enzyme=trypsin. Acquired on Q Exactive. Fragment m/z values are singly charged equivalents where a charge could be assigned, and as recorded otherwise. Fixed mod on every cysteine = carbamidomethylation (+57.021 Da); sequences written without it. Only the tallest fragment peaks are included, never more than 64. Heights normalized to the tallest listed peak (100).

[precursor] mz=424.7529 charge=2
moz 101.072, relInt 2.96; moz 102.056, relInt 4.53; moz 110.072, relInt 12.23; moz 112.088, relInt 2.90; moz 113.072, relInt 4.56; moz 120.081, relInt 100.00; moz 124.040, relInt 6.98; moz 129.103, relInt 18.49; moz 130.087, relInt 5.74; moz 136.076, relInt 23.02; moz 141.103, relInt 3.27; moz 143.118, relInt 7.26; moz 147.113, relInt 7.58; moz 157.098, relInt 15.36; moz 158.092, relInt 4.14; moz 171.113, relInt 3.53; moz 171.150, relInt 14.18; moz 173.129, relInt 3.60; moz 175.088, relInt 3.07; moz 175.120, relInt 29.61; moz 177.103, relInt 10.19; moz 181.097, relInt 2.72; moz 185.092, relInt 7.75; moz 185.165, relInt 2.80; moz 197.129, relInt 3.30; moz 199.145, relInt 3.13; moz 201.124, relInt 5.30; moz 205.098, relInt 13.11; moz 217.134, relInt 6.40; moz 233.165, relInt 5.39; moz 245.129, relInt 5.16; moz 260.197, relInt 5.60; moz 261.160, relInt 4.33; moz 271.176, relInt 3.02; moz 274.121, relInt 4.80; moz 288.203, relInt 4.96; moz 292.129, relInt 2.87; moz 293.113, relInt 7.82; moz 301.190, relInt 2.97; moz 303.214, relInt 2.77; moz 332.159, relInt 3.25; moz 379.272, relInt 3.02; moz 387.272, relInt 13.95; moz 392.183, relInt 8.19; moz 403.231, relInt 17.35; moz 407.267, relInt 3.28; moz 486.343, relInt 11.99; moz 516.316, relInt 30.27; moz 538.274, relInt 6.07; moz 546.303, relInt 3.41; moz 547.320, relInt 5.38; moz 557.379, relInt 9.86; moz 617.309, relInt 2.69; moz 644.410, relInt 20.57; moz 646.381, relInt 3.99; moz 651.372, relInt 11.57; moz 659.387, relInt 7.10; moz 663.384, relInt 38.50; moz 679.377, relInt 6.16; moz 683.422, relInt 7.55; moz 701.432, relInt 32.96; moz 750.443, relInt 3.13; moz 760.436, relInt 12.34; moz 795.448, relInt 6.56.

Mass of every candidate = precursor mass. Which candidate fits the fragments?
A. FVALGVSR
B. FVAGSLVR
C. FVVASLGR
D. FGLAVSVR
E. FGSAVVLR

Option: E; peptide: FGSAVVLR. Match counts for b and y ions: 2 for A, 3 for B, 2 for C, 4 for D and 9 for E.

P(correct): 0.99
Ions assigned: 112.09 is immonium R-NH3 | 120.08 is immonium F | 143.12 is internal-AV-CO | 158.09 is y_1-NH3 | 171.11 is internal-AV | 171.15 is internal-VV-CO | 175.12 is y_1 | 177.10 is a_2 | 199.15 is internal-VV | 205.10 is b_2 | 271.18 is y_2-NH3 | 274.12 is b_3-H2O | 288.20 is y_2 | 292.13 is b_3 | 387.27 is y_3 | 486.34 is y_4 | 557.38 is y_5 | 644.41 is y_6 | 683.42 is y_7-H2O | 701.43 is y_7